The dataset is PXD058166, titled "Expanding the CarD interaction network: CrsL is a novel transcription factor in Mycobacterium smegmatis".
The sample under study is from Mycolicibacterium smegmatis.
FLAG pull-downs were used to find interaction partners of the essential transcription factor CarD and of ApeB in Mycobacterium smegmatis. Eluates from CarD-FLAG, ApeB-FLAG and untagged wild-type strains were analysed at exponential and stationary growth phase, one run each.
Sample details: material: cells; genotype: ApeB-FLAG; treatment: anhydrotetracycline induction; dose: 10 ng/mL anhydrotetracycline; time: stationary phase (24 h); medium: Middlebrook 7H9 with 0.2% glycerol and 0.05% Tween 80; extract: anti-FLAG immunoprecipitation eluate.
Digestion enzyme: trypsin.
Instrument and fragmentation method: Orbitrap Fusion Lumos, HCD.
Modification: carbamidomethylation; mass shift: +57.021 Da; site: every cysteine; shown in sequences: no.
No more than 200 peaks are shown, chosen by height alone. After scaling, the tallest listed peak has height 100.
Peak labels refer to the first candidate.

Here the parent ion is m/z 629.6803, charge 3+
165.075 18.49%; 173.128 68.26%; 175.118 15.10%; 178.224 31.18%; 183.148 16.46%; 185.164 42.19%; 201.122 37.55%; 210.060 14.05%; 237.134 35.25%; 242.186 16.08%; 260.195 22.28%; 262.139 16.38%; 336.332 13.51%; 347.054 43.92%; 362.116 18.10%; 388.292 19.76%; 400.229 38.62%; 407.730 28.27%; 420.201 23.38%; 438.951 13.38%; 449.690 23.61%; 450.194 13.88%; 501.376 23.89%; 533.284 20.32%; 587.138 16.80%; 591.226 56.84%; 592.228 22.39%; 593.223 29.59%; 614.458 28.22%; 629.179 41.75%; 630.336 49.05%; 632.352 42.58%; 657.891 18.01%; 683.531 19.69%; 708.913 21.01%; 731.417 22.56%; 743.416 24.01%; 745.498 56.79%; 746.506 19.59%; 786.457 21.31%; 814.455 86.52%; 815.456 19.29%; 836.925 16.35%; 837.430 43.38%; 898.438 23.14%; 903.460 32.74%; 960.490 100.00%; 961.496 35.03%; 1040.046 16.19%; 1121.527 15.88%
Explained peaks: 175.118 -> y_1 +R, 420.201 -> y_3 +MN, 533.284 -> y_4 +L, 632.352 -> y_5 +V, 731.417 -> y_6 +V, 903.460 -> y_8 +GD, 960.490 -> y_9 +G, 743.416 -> b_7, 814.455 -> b_8 +A, 407.730 -> b_8(2+), 786.457 -> a_8, 815.456 -> b_8 isotope, 961.496 -> y_9 isotope
Plausible peptides:
#1 RYPGGVLAIGGDVVLMNR: 99%
Modifications: none
Mass error: -0.3 ppm
Share of listed intensity explained: 32%
Cleavages seen: 9 of 17
Source protein: Propane 2-monooxygenase operon transcriptional activator MimR (mimR, A0QTU7)
Position in protein: 223-240
Measured neutral mass: 1886.019 Da
Residues the ladder does not order: R1-L7, G11-D12, M16-N17
Further peaks fit a co-eluting peptide: SIVHPSYNSNTLNNDIMLIKLK (4+, m/z 629.34): 201.122 -> b_2, 260.195 -> y_2, 388.292 -> y_3, 501.376 -> y_4, 614.458 -> y_5, 745.498 -> y_6, 898.438 -> b_8